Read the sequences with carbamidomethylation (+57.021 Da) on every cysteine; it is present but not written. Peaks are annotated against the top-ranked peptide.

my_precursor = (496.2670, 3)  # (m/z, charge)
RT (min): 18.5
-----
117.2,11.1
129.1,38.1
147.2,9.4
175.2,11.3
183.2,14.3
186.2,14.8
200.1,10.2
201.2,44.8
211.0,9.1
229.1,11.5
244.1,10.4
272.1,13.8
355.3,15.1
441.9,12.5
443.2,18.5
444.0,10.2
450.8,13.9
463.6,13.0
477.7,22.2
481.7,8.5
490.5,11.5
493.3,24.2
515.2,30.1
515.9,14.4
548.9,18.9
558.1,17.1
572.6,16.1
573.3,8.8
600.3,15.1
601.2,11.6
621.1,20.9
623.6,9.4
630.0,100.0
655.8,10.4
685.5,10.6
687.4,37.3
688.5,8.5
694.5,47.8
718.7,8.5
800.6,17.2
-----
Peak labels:
147.2 → y1 +K
573.3 → y5
493.3 → y10^2+
558.1 → y11^2+ +E
630.0 → y13^2+ +GS
229.1 → b2 +EV
129.1 → y1-H2O
201.2 → a2
687.4 → y7 or b7
800.6 → y8 or b8
490.5 → prec-H2O^3+
Sequence: EVGSEGKLGGQAQVK
Assignment confidence: 99%
Chemical formula: C62H107N19O23
Explained intensity: 43%
Bond coverage: 5 of 14
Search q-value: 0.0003
Measured neutral mass: 1485.779 Da

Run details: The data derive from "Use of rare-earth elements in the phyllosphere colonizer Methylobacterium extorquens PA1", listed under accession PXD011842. Taxonomy: Methylorubrum extorquens PA1. Conditions of this sample: strain: PA1; material: bacterial cells. The enzyme used for digestion was trypsin. Spectra were recorded on Orbitrap Fusion using HCD fragmentation. Expect fragment mass errors of up to 0.5 m/z.